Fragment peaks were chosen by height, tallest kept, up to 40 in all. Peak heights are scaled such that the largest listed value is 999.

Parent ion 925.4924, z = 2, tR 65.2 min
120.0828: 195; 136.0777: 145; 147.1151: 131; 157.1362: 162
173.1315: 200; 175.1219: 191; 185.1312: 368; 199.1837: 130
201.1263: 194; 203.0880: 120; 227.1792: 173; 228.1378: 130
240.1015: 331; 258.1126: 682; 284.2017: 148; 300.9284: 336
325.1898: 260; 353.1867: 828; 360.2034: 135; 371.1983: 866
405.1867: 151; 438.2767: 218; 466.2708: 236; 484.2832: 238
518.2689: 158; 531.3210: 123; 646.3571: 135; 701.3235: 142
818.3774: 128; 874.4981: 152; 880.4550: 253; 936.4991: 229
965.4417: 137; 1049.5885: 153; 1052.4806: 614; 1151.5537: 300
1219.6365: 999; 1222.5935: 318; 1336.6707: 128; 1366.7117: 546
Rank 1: EQLIFPEISFDLVD[Carbamidomethyl]K
Conf.: moderate, 70%
Not ruled out: n/a
Identified fragments: immonium F (120.08) | y1+ (147.12) | internal-IS-CO (173.13) | internal-LI-CO (199.18) | internal-IS (201.13) | internal-LI (227.18) | b2-H2O+ (240.10) | b2+ (258.11) | b3-H2O+ (353.19) | b3+ (371.20) | b4-H2O+ (466.27) | b4+ (484.28) | y4+ (531.32) | y5+ (646.36) | y7+ (880.46) | y10+ (1219.64) | y11+ (1366.71)

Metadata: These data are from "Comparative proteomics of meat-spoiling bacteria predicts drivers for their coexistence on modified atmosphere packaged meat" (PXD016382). Experimental condition: material: bacterial cells; medium: meat simulation medium; time: exponential growth phase. The peptides result from digestion with trypsin. MS instrument: Q Exactive HF-X | fragmentation: HCD.